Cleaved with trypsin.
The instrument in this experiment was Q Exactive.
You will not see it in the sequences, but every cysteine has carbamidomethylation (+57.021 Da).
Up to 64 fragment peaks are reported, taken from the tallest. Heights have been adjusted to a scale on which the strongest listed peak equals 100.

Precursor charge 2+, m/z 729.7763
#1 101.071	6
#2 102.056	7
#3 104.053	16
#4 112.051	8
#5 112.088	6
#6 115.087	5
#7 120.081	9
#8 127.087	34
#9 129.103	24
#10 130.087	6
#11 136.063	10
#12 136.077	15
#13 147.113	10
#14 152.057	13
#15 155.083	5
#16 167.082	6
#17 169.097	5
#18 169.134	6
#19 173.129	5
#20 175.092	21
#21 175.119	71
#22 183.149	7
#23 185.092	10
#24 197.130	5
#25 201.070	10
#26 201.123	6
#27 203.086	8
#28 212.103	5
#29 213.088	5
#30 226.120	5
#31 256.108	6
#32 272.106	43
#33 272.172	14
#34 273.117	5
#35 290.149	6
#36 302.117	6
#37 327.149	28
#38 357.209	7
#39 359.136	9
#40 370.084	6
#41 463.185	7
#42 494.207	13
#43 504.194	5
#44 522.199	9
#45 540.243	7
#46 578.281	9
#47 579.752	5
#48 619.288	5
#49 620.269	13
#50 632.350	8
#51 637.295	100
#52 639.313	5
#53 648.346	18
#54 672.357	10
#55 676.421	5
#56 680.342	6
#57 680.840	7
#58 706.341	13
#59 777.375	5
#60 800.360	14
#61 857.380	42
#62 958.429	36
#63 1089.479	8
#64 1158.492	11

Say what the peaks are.
imm M	104.053
imm R-NH3	112.088
imm Y	136.077
PS-H2O internal	167.082
a2	175.092
y1	175.119
PS internal	185.092
b2	203.086
b3-H3PO4	272.106
y2-NH3	273.117
y2	290.149
b3	370.084
PSYD internal	463.185
b5-H3PO4	504.194
y4	540.243
y10-H3PO4^2	579.752
y5-H2O	619.288
y5-NH3	620.269
y5	637.295
y6	800.360
y7	857.380
y8	958.429
y9	1089.479
y10-H3PO4	1158.492

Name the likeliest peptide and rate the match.
1. AMS[+79.9663]MTGYPSYDR - high